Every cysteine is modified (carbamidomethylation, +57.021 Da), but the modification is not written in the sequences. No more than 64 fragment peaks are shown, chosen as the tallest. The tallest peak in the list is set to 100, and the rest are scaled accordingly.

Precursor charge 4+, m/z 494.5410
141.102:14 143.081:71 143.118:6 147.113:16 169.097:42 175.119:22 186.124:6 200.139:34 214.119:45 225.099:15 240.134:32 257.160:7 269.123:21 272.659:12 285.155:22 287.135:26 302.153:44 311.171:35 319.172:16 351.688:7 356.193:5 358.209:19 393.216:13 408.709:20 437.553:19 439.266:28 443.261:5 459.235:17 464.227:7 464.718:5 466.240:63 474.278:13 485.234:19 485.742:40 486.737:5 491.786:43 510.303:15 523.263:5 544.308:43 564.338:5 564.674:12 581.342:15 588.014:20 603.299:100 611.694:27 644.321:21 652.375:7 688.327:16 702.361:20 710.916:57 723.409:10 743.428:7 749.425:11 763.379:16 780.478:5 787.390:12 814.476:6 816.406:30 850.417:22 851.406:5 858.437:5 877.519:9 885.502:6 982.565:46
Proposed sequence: AAAAAAKPAAAKPAAAKPAAASK
Chance of being right: 99%
Competing matches: none close
Molecular formula: C87H151N27O25; Precursor mass error: -1.3 ppm; Bond coverage: 13 of 22; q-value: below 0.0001; Observed mass: 1974.135 Da
Interpreted peaks:
m/z 147.113: y1
m/z 544.308: y6
m/z 272.659: y6^2
m/z 814.476: y9
m/z 443.261: y10^2
m/z 982.565: y11
m/z 491.786: y11^2
m/z 710.916: y16^2
m/z 474.278: y16^3
m/z 564.338: y19^3
m/z 588.014: y20^3
m/z 611.694: y21^3
m/z 143.081: b2
m/z 214.119: b3
m/z 285.155: b4
m/z 356.193: b5
m/z 652.375: b8
m/z 723.409: b9
m/z 581.342: b14^2
m/z 510.303: b18^3
m/z 358.209: y4-H2O
m/z 186.124: a3
m/z 257.160: a4
m/z 240.134: int PAA
m/z 311.171: int PAAA
m/z 439.266: int PAAAK

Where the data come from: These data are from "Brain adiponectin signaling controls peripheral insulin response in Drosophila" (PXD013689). Biological source: Drosophila melanogaster. Recorded for this sample: material: whole larvae lysate; extract: anti-Myc immunoprecipitation. Proteins were cut into peptides with trypsin. Instrument used: Q Exactive.